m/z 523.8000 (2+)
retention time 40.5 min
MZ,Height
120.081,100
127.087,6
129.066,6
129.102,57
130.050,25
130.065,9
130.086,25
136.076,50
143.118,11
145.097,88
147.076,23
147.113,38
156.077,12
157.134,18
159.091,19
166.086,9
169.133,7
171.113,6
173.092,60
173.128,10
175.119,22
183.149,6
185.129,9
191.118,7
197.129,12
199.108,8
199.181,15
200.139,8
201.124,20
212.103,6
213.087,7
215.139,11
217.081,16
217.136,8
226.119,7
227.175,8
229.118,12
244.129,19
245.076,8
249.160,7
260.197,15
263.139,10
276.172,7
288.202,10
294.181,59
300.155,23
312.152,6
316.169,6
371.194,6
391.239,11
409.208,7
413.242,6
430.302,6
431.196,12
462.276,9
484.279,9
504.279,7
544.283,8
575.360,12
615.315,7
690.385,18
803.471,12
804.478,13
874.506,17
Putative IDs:
- TAALDIAMIK: 0.99
Modified residues: none; Monoisotopic mass: 1045.5842 Da; Cleavages seen: 8 of 9; Source protein: Acyl-CoA dehydrogenase family member 10 (Acad10, Q8K370); Protein positions: 988-997; Organism: Mus musculus; Stretches of unproven order: T1-A2
Annotation:
129.102 → y1-H2O
130.086 → y1-NH3
145.097 → a2
147.113 → y1
173.092 → b2
226.119 → b3-H2O
244.129 → b3
260.197 → y2
300.155 → internal ALD
316.169 → internal IAM
371.194 → internal AALD
391.239 → y3
413.242 → internal ALDI
431.196 → internal DIAM
462.276 → y4
575.360 → y5
690.385 → y6
803.471 → y7
874.506 → y8

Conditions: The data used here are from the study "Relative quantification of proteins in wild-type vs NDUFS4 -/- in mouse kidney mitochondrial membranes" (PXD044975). The sample derives from Mus musculus. The study examines how loss of complex I subunit NDUFS4, in a mouse model of Leigh syndrome, affects complex I structure, assembly and function. This dataset gives label-free relative quantification of proteins in kidney mitochondrial membranes from wild-type and ndufs4 knockout littermates, with repeated injections of one sample per genotype. The sample: material: kidney mitochondrial membranes; genotype: Ndufs4 knockout (-/-); health: Leigh syndrome model; time: age 4-5 weeks. The digest was prepared with trypsin. Precursors were fragmented using HCD; instrument: Q Exactive HF.